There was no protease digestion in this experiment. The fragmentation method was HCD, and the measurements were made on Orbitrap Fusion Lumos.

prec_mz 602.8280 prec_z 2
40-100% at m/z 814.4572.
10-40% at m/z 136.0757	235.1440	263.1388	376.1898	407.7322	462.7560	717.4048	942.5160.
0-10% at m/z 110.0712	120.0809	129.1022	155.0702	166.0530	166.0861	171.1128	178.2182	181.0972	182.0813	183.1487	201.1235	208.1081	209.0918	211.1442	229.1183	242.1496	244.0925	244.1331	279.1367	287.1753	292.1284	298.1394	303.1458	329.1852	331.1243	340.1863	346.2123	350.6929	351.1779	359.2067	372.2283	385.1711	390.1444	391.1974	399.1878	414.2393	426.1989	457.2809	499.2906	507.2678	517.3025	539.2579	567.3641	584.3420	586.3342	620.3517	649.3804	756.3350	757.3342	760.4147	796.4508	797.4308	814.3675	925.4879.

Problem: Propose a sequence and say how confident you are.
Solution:
  VYQPPLRGQF	99%

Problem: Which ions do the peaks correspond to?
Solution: 120.0809 [F immonium]; 136.0757 [Y immonium]; 166.0861 [y1]; 183.1487 [PL-CO internal]; 211.1442 [PL internal]; 235.1440 [a2]; 263.1388 [b2]; 292.1284 [YQ internal]; 350.6929 [y6-NH3 2+]; 359.2067 [y6 2+]; 391.1974 [b3]; 407.7322 [y7 2+]; 507.2678 [y4]; 620.3517 [y5]; 649.3804 [PPLRGQ internal]; 717.4048 [y6]; 797.4308 [y7-NH3]; 814.4572 [y7]; 925.4879 [y8-NH3]; 942.5160 [y8]